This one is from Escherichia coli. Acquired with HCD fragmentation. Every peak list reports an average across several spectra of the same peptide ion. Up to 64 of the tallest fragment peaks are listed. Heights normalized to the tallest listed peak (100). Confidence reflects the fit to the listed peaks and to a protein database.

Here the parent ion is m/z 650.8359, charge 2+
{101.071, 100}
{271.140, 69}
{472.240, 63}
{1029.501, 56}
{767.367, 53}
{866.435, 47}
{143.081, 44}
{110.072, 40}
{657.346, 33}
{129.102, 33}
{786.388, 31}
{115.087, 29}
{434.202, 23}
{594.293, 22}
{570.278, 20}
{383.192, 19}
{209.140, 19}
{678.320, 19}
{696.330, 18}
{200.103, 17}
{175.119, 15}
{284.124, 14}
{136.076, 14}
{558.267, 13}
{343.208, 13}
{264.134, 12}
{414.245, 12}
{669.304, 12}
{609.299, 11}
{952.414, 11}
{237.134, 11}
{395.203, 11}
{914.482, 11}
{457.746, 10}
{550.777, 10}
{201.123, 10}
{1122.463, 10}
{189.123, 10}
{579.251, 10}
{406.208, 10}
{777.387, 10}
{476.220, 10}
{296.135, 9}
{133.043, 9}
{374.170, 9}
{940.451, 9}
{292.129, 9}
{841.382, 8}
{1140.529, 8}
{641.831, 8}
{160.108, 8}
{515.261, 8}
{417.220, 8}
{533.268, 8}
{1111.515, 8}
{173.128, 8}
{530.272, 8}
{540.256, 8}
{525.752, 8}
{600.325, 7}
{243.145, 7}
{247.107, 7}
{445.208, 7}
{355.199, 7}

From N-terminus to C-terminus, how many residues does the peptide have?
12 residues.

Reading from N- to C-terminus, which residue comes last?
Arginine, i.e. R.

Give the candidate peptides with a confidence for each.
1. LSADKEGWAPAR (high, 99%)

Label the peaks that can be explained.
a2+ 173.128, y1+ 175.119, b2+ 201.123, y3+ 343.208, y4+ 414.245, y8++ 457.746, y9++ 515.261, y10++ 550.777, y11++ 594.293, y5+ 600.325, prec-H2O++ 641.831, y6+ 657.346, y7+ 786.388, y8+ 914.482, b9-H2O+ 940.451, y9+ 1029.501

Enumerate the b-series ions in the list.
b2.

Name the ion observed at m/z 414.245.
For m/z 414.245, the assignment is y4+: the last 4 residues (APAR), charge 1+.